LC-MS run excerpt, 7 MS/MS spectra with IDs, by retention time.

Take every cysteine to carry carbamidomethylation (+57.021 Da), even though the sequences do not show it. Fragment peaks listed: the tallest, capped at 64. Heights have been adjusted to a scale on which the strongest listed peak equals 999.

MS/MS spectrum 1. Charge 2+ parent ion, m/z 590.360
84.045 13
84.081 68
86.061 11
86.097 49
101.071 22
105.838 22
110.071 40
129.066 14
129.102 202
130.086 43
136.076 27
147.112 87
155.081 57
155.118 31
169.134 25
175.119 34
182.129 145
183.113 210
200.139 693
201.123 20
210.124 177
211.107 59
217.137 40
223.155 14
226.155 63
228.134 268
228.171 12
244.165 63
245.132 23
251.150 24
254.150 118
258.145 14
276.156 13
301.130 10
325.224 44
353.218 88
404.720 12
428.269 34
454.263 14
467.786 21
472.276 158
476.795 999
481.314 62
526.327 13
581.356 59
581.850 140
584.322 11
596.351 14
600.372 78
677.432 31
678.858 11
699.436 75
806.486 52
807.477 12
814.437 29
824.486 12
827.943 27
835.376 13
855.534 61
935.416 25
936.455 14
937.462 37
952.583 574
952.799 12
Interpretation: QVPGVVKPVEK
Confidence: 0.99
Species: Psylliodes chrysocephalus
Assigned peaks: y9++ (476.80), a2+ (200.14), y9+ (952.58), b2+ (228.13), y1-H2O+ (129.10), b2-H2O+ (210.12), y4+ (472.28), prec-NH3++ (581.85), internal VPG (254.15), internal VPGV (353.22), y1+ (147.11), y5+ (600.37), y6+ (699.44), imm(K-NH3) (84.08), internal KP (226.16), internal PGVVK (481.31), y8+ (855.53), b2-NH3+ (211.11), prec-H2O++ (581.36), internal PG (155.08), internal VKP (325.22), y1-NH3+ (130.09), y8++ (428.27), a1+ (101.07), y9-H2O++ (467.79), y4-H2O+ (454.26), y2-H2O+ (258.15), y2+ (276.16), imm(E-H2O) (84.05), y10++ (526.33), internal VK (228.17)

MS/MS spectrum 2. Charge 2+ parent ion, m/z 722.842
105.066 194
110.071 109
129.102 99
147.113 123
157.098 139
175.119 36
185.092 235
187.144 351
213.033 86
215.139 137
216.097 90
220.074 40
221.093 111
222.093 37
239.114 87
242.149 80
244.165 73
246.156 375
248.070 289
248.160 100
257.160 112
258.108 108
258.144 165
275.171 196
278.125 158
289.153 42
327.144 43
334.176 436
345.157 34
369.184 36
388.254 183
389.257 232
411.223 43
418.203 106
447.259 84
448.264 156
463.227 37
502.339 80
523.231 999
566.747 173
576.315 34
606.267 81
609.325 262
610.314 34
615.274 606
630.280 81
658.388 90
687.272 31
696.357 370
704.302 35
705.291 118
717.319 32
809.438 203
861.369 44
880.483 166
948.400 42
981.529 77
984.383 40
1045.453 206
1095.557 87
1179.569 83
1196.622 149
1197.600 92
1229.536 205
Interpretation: SCTNTAISPTYTK via the M+1 peak
Confidence: 0.99
Species: Psylliodes chrysocephalus
Assigned peaks: y6+ (696.36), b2+ (248.07), y5+ (609.33), y7+ (809.44), y8+ (880.48), y11+ (1196.62), y1+ (147.11), y2+ (248.16), y1-H2O+ (129.10), y10+ (1095.56), y11-NH3+ (1179.57), y9+ (981.53), y3+ (411.22), a2+ (220.07)

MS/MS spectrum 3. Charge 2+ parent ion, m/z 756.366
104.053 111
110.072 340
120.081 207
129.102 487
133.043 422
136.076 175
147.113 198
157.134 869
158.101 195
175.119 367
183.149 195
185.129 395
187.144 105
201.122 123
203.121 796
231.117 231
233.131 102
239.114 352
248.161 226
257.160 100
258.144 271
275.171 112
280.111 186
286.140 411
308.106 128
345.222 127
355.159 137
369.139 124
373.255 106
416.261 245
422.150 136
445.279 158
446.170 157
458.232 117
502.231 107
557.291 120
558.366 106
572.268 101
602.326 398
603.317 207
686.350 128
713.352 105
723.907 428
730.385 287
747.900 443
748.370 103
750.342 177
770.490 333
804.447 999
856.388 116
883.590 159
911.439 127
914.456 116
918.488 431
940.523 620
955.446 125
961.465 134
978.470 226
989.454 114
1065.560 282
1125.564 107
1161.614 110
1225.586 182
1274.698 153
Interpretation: DGLCFNPSTTAVTK via the M+1 peak
Confidence: 0.90
Species: Psylliodes chrysocephalus
Assigned peaks: y8+ (804.45), y1-H2O+ (129.10), y9+ (918.49), imm(C(cam)) (133.04), b3+ (286.14), y10+ (1065.56), a3+ (258.14), y2+ (248.16), imm(F) (120.08), y1+ (147.11), y11+ (1225.59), b4+ (446.17), internal CFN (422.15), internal PSTTAV (557.29)

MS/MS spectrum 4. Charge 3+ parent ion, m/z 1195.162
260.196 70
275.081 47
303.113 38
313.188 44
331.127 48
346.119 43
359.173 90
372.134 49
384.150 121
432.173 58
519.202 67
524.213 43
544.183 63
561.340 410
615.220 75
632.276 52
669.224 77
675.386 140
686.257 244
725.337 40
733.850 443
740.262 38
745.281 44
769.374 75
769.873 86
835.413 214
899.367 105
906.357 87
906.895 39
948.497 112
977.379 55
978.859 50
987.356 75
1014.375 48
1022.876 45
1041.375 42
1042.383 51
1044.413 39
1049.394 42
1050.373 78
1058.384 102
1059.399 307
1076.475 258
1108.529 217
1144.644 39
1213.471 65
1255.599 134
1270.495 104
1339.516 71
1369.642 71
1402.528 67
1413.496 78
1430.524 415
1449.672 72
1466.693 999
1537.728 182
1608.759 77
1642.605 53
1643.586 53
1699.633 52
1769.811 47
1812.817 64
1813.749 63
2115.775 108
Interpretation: NSETCVAHCPGGCPN[+0.9840]GNCAAPNFCICNPGFIK via the M+2 peak
Confidence: 0.90
Species: Psylliodes chrysocephalus
Assigned peaks: y12+ (1466.69), y12++ (733.85), b13+ (1430.52), y5+ (561.34), b9+ (1059.40), y19++ (1076.48), y9+ (1108.53), y7+ (835.41), y13+ (1537.73), y6+ (675.39), y10+ (1255.60), internal PN[+0.9840]GN (384.15), y8+ (948.50), b20+ (2115.78), b8+ (899.37), b12+ (1270.50), b20++ (1058.38), internal PNF (359.17), y13++ isotope (769.87), b13-NH3+ (1413.50), y14+ (1608.76), y13++ (769.37), internal PN[+0.9840]GNCA (615.22), b18++ (987.36), y12-NH3+ (1449.67), y11+ (1369.64), y2+ (260.20), internal PNFC (519.20), a13+ (1402.53), b11+ (1213.47), internal PN[+0.9840]GNC (544.18), b4+ (432.17), b15+ (1642.61), b16+ (1699.63), internal CNP (372.13), b3+ (331.13), internal NC (275.08), b19++ (1022.88), b7-NH3+ (745.28), internal NCA (346.12), b20-H2O++ (1049.39), y12-NH3++ (725.34), internal CAA (303.11)

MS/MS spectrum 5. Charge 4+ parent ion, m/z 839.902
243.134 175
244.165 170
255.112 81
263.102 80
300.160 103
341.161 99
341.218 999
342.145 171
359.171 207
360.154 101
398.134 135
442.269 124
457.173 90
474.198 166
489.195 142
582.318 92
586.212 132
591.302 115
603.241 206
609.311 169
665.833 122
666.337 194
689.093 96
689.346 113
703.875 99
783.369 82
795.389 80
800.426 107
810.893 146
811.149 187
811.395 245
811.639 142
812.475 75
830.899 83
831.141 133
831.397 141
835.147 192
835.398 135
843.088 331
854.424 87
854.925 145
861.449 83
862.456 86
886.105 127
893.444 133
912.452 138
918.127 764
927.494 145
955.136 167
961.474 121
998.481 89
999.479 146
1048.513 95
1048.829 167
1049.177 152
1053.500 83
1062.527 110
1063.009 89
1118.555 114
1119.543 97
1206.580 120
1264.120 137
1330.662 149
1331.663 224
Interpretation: NPFDEPGAPGHLQATDWDKDHVDLAWTPPK via the M+2 peak
Confidence: 0.90
Species: Psylliodes chrysocephalus
Assigned peaks: y3+ (341.22), y25+++ (918.13), y22+++ (843.09), y29++++ 2nd isotope (811.40), b3+ (359.17), b5+ (603.24), prec-NH3++++ (835.15), y29++++ isotope (811.15), b3-NH3+ (342.15), y2+ (244.17), b4+ (474.20), y29++++ (810.89), y27+++ (999.48), y8+ (927.49), y14++ isotope (854.93), internal PFDE (489.20), y29++++ 3rd isotope (811.64), y22++ (1264.12), prec-NH3++++ isotope (835.40), b5-NH3+ (586.21), y4+ (442.27), y21-H2O++ (1206.58), y19++ (1118.56), internal PFD (360.15), b3-H2O+ (341.16), y12++ (703.88), y28+++ (1048.51), y10++ (582.32), b4-NH3+ (457.17), y14++ (854.42), y18-NH3++ (1053.50), internal FD (263.10), y7+ (812.48)

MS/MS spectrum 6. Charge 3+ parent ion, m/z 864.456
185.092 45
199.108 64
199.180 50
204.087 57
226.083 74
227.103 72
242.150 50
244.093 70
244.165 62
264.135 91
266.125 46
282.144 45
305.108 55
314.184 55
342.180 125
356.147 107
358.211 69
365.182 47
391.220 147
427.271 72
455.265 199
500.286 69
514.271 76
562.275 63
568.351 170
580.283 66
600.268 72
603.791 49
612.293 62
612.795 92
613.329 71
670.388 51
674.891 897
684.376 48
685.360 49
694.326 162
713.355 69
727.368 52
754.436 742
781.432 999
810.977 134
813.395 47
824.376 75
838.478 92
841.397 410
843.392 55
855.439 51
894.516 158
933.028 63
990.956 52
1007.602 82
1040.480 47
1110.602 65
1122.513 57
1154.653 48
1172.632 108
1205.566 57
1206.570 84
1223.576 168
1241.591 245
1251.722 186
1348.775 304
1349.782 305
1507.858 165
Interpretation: HQNSINFPTTTPPFLIPAVGQGPR via the M+2 peak
Confidence: 0.99
Species: Psylliodes chrysocephalus
Assigned peaks: y8+ (781.43), y13++ (674.89), b7+ (841.40), y13+ isotope (1349.78), y13+ (1348.78), b11+ (1241.59), internal PPFL (455.27), y12+ (1251.72), internal PPFLI (568.35), b11-H2O+ (1223.58), b6+ (694.33), y9+ (894.52), y8++ (391.22), internal PPF (342.18), b11-H2O++ isotope (612.80), y10+ (1007.60), y5+ (514.27), b7-NH3+ (824.38), internal PFL (358.21), b5+ (580.28), internal PT (199.11), b5-H2O+ (562.28), b11-H2O++ (612.29), y7+ (684.38), b2+ (266.13)

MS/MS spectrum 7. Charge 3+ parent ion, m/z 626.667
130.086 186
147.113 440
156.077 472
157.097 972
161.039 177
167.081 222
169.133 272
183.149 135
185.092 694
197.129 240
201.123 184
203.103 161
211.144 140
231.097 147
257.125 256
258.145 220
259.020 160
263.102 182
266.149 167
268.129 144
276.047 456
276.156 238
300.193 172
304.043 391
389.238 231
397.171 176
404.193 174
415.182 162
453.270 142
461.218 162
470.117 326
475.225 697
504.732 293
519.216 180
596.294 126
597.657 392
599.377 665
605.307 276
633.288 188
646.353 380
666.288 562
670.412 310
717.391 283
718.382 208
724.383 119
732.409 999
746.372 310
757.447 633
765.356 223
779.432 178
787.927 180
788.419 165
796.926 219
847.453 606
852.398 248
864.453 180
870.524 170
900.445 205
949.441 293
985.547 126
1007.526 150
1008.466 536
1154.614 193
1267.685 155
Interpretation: SPTEPVLFDLSAPLLEK plus a sodium ion in place of a proton (+21.982 Da), site not determined
Confidence: 0.90
Species: Psylliodes chrysocephalus
Assigned peaks: y13++ (732.41), a2+ (157.10), b2+ (185.09), y5+ (599.38), y7+ (757.45), y15++ (847.45), b9+ (1008.47), y1+ (147.11), y16+++ (597.66), y6+ (670.41), internal PV-CO (169.13), internal PV (197.13), y2+ (276.16), y3+ (389.24), b2-H2O+ (167.08), a3+ (258.15), y14++ (796.93), y10+ (1154.61), y1-NH3+ (130.09), internal LS (201.12), y14-H2O++ (787.93), b4-H2O+ (397.17), y5++ (300.19), y8+ (870.52), y14-NH3++ (788.42), b4+ (415.18), internal TE-CO (203.10), y11+ (1267.69), y9+ (1007.53), internal TE (231.10), b3-H2O+ (268.13), internal PLLE (453.27), internal PL (211.14), internal PL-CO (183.15), b7+ (724.38)

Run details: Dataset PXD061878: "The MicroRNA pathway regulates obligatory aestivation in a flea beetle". Sample source (organism): Psylliodes chrysocephalus. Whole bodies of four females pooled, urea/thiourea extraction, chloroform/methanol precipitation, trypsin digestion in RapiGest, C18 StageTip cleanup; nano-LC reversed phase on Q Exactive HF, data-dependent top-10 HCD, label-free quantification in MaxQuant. Sample details: material: whole body, adult females (pool of 4). Proteolysis was carried out with trypsin. The data were collected using HCD fragmentation.